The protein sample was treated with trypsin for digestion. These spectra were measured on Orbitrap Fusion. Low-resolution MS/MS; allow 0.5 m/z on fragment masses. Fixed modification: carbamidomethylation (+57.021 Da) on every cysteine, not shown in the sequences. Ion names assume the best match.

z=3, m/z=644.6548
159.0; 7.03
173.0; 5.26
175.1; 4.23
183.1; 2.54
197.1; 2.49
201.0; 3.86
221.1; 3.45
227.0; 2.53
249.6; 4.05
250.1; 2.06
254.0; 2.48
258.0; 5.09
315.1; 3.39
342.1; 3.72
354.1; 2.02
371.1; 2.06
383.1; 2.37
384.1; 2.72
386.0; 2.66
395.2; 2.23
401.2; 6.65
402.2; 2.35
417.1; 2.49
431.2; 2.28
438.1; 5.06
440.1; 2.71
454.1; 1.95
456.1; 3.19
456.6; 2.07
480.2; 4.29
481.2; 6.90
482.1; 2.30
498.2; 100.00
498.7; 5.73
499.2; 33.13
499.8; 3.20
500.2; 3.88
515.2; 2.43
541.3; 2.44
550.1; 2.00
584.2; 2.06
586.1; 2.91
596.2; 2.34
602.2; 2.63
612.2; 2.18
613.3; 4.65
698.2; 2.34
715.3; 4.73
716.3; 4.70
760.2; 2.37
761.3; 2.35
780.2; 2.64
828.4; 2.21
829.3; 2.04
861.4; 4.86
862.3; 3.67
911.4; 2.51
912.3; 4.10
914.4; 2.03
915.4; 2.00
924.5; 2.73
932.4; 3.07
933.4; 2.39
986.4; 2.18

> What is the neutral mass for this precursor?
Neutral mass = 3 × (m/z − 1.00728) = 1930.943 Da.

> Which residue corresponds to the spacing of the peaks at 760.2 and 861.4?
Difference 101.2, in line with threonine (T) (residue mass 101.0).

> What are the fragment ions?
y1 +R 175.1, y3 +PE 401.2, y4 +P 498.2, y5 +D 613.3, y6 +F 760.2, y7 +T 861.4, y8 +A 932.4, b6 715.3, b7 +L 828.4, y3-H2O 383.1, y3-NH3 384.1, y4-H2O 480.2, y4-NH3 481.2, y5-NH3 596.2, b2-H2O 183.1, b6-NH3 698.2, b8-H2O 911.4, W immonium 159.0, y3 isotope 402.2, y4-NH3 isotope 482.1

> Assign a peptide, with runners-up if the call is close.
LSAWQELTAATFDPPER (confident, 99%)

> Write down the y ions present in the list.
y1, y3, y4, y5, y6, y7 and y8.

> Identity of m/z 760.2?
Peak m/z 760.2 -> y6: the last 6 residues (FDPPER), charge 1+.